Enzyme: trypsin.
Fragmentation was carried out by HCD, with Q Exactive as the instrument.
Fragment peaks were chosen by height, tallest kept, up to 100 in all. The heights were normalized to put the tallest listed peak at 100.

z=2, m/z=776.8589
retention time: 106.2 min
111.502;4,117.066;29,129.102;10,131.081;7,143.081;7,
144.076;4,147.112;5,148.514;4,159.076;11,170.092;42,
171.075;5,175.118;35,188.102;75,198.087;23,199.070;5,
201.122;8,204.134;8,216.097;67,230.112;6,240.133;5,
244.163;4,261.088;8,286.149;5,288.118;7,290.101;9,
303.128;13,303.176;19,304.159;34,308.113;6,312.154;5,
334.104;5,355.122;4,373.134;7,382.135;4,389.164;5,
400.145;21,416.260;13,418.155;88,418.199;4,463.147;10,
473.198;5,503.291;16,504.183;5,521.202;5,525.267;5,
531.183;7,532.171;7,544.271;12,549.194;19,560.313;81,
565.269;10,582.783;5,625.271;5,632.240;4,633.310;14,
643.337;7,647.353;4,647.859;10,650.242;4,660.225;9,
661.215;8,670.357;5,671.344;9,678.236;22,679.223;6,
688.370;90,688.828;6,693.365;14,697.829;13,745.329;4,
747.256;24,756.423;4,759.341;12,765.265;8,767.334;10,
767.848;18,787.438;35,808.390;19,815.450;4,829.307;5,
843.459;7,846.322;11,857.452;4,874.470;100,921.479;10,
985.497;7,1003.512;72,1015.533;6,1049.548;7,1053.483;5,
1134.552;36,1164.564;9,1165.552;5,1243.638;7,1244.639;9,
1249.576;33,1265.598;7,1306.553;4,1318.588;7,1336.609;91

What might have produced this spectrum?
SAETDQIDKFNER
Conf.: 0.90

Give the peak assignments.
175.12 [y1+] | 304.16 [y2+] | 418.20 [y3+] | 565.27 [y4+] | 693.37 [y5+] | 808.39 [y6+] | 921.48 [y7+] | 1049.55 [y8+] | 525.27 [y8++] | 1164.56 [y9+] | 582.78 [y9++] | 1265.60 [y10+] | 633.31 [y10++] | 697.83 [y11++] | 159.08 [b2+] | 288.12 [b3+] | 389.16 [b4+] | 632.24 [b6+] | 745.33 [b7+] | 1249.58 [b11+] | 286.15 [y2-H2O+] | 688.83 [y11-H2O++] | 131.08 [a2+] | 767.85 [precursor-H2O++]

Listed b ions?
b2, b3, b4, b6, b7 and b11.